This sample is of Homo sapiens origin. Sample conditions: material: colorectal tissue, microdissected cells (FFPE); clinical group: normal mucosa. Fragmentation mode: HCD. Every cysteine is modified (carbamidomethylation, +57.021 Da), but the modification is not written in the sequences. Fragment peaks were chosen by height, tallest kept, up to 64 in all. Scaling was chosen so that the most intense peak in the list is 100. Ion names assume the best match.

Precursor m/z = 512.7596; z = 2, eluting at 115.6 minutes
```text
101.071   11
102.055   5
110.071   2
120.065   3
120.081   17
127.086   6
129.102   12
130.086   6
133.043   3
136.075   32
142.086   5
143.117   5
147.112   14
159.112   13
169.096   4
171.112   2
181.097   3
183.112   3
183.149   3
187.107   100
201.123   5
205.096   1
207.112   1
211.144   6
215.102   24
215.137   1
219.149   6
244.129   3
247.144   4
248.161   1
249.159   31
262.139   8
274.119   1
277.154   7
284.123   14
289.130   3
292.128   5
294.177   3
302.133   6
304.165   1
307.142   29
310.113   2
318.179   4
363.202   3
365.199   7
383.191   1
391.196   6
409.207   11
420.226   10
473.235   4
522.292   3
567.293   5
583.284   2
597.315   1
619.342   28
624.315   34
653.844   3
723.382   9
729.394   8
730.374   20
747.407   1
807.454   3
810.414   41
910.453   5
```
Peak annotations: 147.112 y1, 307.142 y2, 420.226 y3, 567.293 y4, 624.315 y5, 723.382 y6, 810.414 y7, 215.102 b2, 302.133 b3, 129.102 y1-18, 130.086 y1-17, 289.130 y2-18, 284.123 b3-18, 383.191 b4-18, 187.107 a2, 205.096 internal-GF, 244.129 internal-SVG, 274.119 internal-IC, 304.165 internal-VGF, 318.179 internal-GFI, 391.196 internal-SVGF, 120.081 imm F, 133.043 imm C(cam)
Candidate peptides: {"DVSVGFICK": 0.99}
Elemental formula: C45H73N11O14S
Monoisotopic mass: 1023.5059 Da
Matched intensity: 55%
Bond coverage: 7 of 8
Protein: Mucin-2 (MUC2, Q02817)
Location: 1358-1366
Measured neutral mass: 1023.505 Da